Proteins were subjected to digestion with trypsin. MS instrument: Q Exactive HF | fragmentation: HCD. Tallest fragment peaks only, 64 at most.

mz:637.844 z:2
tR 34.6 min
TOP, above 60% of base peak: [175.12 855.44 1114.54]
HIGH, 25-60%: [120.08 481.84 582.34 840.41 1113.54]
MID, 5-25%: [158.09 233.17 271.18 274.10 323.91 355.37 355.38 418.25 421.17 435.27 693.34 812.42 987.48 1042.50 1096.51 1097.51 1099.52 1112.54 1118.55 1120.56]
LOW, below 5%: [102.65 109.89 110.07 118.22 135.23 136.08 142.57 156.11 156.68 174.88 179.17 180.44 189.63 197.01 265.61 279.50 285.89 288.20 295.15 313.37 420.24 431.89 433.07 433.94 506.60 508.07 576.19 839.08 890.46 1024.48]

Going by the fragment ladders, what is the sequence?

Since the precursor at m/z 637.844 has charge 2+, its neutral mass is 1273.673 Da.

The y ions, taken from the C-terminus, build up from water plus a proton (19.018):
y1 175.12: +156.10 = R
y2 288.20: +113.08 = L/I
y3 435.27: +147.07 = F
y4 582.34: +147.07 = F
y 855.44: +273.10 = possibly S + W (order not shown)
Gap between the last y ion and the whole peptide (MH+): 419.24 = D with the terminal +304.21

b series (read from the N-terminus; start 1.007, a proton):
b1 420.24: +419.23 = D with the terminal +304.21
b 693.34: +273.10 = possibly S + W (order not shown)
b 840.41: +147.07 = F
b 987.48: +147.07 = F
Subtract the last b ion from the whole peptide (MH+, less water): 269.19 = possibly L/I + R (order not shown)

These steps get as far as [TMTpro]-D[273.10 Da]FFLR, leaving the gaps open. Each L may be isoleucine.

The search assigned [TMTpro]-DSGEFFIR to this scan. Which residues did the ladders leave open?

273.10 = SGE (calculated 273.096)
Its calculated mass is 1273.663 Da, and the precursor gives 1273.673.

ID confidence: very high, 98%
Annotated peaks:
immonium F	120.08
y1-17	158.09
y1	175.12
y2-17	271.18
int. SGE	274.10
y2	288.20
int. FF	295.15
y3-17	418.25
b1	420.24
int. SGEF	421.17
y3	435.27
y4	582.34
b4	693.34
a5	812.42
b5	840.41
y7	855.44
b6	987.48